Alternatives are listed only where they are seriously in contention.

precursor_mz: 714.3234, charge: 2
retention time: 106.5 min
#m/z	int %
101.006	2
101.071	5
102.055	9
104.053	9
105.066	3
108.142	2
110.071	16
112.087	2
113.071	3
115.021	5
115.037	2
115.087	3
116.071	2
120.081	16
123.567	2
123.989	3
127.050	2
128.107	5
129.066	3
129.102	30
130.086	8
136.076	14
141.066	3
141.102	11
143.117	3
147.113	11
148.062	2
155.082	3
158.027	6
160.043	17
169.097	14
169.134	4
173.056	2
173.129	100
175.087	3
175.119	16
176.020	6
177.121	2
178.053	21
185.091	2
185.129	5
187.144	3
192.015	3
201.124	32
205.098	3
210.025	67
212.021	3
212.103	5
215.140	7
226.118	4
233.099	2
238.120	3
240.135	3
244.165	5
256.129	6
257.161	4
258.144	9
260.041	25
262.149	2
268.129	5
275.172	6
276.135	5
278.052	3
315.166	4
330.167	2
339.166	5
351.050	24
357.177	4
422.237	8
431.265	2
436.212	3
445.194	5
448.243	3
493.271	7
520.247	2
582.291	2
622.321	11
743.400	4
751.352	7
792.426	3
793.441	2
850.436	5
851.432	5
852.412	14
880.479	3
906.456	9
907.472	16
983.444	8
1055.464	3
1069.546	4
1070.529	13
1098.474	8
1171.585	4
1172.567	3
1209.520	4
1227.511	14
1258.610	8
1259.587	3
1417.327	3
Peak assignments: 147.113 [y1], 275.172 [y2], 422.237 [y3], 622.321 [y5], 852.412 [y7], 983.444 [y8], 1098.474 [y9], 1227.511 [y10], 201.124 [b2], 330.167 [b3], 445.194 [b4], 129.102 [y1-H2O], 130.086 [y1-NH3], 257.161 [y2-H2O], 258.144 [y2-NH3], 1209.520 [y10-H2O], 173.129 [a2], 101.071 [imm Q], 102.055 [imm E], 104.053 [imm M], 120.081 [imm F]
Likeliest peptide: SIEDMTEEAFQK, confident
Mods: none
Formula: C60H94N14O24S
Monoisotopic mass: 1426.6286 Da
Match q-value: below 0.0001
Observed mass: 1426.632 Da
Looks chimeric with: APSTYGGGLSVSSSR, charge 2, m/z 713.35; its peaks: 169.097 [b2], 175.119 [y1], 256.129 [b3], 262.149 [y2], 357.177 [b4], 436.212 [y4], 792.426 [y8]

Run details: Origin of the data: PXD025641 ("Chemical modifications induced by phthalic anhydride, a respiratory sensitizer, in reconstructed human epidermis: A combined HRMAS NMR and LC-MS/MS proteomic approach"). Organism of origin: Homo sapiens. Sample conditions: material: reconstructed human epidermis; treatment: phthalic anhydride (13C). The peptides come from proteins digested with trypsin. Run on Q Exactive HF.